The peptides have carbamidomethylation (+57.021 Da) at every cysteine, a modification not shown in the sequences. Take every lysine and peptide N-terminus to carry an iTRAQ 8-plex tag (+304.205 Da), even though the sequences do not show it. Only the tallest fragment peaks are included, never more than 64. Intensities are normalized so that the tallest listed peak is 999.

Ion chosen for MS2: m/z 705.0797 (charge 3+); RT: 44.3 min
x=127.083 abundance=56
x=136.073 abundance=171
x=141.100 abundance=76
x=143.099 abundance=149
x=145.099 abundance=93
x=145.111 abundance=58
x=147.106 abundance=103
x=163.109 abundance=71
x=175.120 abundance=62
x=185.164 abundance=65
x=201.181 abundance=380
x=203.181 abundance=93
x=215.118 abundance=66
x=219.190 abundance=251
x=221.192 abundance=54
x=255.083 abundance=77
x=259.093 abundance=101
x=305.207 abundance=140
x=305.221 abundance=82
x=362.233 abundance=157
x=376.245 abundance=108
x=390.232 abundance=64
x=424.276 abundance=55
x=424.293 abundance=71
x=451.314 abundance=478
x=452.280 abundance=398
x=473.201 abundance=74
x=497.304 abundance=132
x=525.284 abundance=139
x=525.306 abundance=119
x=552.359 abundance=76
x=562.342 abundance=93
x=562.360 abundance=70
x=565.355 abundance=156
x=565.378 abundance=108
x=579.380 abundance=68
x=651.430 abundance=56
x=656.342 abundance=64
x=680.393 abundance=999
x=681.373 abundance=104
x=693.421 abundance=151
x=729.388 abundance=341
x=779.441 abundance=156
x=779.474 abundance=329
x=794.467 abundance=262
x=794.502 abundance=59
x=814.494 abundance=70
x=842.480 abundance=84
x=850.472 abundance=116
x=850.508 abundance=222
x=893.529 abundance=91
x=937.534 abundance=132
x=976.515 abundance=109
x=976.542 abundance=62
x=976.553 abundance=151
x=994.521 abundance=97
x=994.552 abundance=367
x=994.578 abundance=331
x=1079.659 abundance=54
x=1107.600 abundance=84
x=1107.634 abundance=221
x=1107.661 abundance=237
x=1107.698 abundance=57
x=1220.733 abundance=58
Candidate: FLDVASGIIVTNQK, probability 99%
Modified residues: only the fixed ones | Molecular formula: C82[13C]14H161N23[15N]2O27 | Calculated mass: 2112.2404 Da | Error: -10.9 ppm | Explained intensity: 43% | Bond coverage: 13 of 13 | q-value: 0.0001 | From protein: 3'(2'),5'-bisphosphate nucleotidase (Ahy_B03g062042, A0A444ZSZ3) | Protein's organism: Arachis hypogaea | Observed mass: 2112.217 Da | Order not shown by the fragments: none
Interpreted peaks: b3 (680.393), y1 (451.314), b1 (452.280), b7 (994.552), b4 (779.474), y4 (794.467), b5 (850.508), b8 (1107.634), b2 (565.355), y3 (693.421), b6 (937.534), y2-NH3 (562.342), y5 (893.529), a1 (424.293), y2 (579.380), b7-H2O (976.542), b9 (1220.733)

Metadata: organism=Arachis hypogaea. Sample details: run type: fraction series; material: shell; extract: high-pH reversed-phase peptide fraction; itraq channels: mixed treatment conditions. Protease used: trypsin. Recorded on TripleTOF 5600.